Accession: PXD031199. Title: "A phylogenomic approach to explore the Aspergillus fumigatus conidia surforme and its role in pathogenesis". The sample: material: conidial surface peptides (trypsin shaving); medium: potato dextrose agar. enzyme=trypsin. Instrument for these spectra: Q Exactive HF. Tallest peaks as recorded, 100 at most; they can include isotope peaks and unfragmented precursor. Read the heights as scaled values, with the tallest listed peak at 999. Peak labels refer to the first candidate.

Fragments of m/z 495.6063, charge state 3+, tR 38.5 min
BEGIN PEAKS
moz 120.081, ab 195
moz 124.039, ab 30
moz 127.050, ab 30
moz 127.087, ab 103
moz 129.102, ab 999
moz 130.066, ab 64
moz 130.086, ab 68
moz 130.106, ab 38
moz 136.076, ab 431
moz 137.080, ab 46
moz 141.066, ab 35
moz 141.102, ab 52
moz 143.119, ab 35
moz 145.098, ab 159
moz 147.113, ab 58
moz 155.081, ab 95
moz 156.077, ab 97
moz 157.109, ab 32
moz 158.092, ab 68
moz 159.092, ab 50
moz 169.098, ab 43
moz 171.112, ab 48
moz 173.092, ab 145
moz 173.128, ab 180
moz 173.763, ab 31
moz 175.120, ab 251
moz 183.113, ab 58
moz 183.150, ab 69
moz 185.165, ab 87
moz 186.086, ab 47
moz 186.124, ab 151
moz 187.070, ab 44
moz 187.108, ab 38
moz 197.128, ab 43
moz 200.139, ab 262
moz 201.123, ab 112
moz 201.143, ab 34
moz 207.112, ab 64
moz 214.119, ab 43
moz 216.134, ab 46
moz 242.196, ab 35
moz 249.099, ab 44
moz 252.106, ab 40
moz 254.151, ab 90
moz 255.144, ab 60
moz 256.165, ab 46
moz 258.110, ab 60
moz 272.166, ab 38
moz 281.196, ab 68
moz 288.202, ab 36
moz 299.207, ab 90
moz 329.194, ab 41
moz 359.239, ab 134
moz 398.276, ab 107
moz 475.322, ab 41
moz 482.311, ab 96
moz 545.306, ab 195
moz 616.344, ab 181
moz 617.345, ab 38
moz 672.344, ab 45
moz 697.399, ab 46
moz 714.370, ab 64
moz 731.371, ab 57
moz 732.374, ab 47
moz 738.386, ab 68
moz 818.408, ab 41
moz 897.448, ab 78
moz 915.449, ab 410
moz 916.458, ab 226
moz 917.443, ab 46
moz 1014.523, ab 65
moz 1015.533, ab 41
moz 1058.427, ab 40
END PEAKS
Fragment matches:
y1	175.12
y2	288.20
y3	359.24
y5	545.31
y6	616.34
y7	731.37
y8	818.41
y9	915.45
y10	1014.52
b2	173.09
b3	272.17
y1-H2O	157.11
y1-NH3	158.09
y9-H2O	897.45
b2-H2O	155.08
b3-H2O	254.15
a2	145.10
internal-AGE	258.11
internal-VAK	299.21
internal-VAKV	398.28
y6 M+1	617.35
y7 M+1	732.37
y9 M+1	916.46
y10 M+1	1015.53
Call: ATVAKVPSDAGEALR [99%]
Modified residues: none
Theoretical neutral mass: 1483.7995 Da
Mass error: -1.6 ppm
Bond coverage: 11 of 14
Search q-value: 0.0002
Neutral mass: 1483.797 Da
Residues whose order the peaks leave open: A1-T2, A4-K5, G11-E12